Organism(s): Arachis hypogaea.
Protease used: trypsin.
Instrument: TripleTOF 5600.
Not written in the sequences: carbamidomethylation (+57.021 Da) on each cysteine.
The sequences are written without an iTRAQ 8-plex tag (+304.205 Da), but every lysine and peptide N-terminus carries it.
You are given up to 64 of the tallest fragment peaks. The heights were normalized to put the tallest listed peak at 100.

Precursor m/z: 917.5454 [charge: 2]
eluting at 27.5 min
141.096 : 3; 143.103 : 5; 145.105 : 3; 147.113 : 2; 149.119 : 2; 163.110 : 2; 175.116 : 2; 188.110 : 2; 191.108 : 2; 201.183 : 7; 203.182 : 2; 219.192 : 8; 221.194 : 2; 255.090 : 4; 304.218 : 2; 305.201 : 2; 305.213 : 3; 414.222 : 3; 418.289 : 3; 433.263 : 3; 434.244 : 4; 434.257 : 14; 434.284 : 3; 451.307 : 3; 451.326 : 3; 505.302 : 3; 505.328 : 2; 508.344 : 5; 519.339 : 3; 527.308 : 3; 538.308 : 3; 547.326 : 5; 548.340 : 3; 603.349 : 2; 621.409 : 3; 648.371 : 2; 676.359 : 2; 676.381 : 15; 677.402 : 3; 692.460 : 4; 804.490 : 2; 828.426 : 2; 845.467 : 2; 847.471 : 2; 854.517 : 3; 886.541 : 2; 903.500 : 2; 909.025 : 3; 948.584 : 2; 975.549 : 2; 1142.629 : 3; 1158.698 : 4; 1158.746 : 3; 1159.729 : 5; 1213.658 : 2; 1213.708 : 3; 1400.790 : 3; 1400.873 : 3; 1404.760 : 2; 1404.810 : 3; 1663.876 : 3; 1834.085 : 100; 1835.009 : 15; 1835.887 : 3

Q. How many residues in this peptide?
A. Peptide length = 11 residues.

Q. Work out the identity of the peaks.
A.
ion	m/z
y1	451.326
y2	508.344
y4	692.460
y6	948.584
y8	1158.698
b1	434.257
b3	676.381
b7	1142.629
b8	1213.658
y1-NH3	434.284
a2	519.339
precursor-NH3^2	909.025
precursor	1834.085
whole tag	305.213

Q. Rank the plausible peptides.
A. EIEPLQQALGK
Confidence: secure, 99%

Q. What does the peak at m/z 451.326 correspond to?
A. The ion y1 gives the peak at m/z 451.326; it corresponds to the last residue (K), charge 1+.

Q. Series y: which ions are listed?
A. y1, y2, y4, y6 and y8.